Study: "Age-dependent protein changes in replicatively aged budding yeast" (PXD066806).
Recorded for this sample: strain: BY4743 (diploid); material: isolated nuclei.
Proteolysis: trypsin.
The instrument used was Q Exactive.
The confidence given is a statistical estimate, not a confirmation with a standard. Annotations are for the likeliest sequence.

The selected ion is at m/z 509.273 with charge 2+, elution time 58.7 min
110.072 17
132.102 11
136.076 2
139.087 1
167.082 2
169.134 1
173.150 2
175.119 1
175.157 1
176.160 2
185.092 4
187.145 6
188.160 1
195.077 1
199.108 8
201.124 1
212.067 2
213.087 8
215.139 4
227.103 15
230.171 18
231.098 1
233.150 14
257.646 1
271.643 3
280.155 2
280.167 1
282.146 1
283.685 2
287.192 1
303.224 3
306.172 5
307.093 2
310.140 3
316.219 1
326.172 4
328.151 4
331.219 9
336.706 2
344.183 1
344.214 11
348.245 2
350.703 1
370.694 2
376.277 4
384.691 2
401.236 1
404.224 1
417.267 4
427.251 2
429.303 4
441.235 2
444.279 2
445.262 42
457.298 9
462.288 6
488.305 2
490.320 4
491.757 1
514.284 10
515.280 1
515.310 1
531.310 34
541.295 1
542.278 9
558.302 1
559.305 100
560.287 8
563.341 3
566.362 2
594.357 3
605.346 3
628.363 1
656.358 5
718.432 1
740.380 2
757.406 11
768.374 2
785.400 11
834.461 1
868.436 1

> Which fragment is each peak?
132.102 -> y1 | 233.150 -> y2 | 331.219 -> b1 | 445.262 -> b2 | 559.305 -> b3 | 656.358 -> b4 | 785.400 -> b5 | 215.139 -> y2-H2O | 344.183 -> y3-H2O | 441.235 -> y4-H2O | 427.251 -> b2-H2O | 541.295 -> b3-H2O | 542.278 -> b3-NH3 | 768.374 -> b5-NH3 | 868.436 -> b6-H2O | 303.224 -> a1 | 417.267 -> a2 | 531.310 -> a3 | 628.363 -> a4 | 757.406 -> a5 | 199.108 -> internal PE-CO | 213.087 -> internal ET-H2O | 227.103 -> internal PE | 231.098 -> internal ET | 310.140 -> internal PET-H2O | 328.151 -> internal PET | 230.171 -> tag ion

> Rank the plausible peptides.
[TMT6plex]-TNNPETL (0.99)

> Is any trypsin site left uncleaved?
No site was missed.

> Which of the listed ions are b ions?
b1, b2, b3, b4 and b5.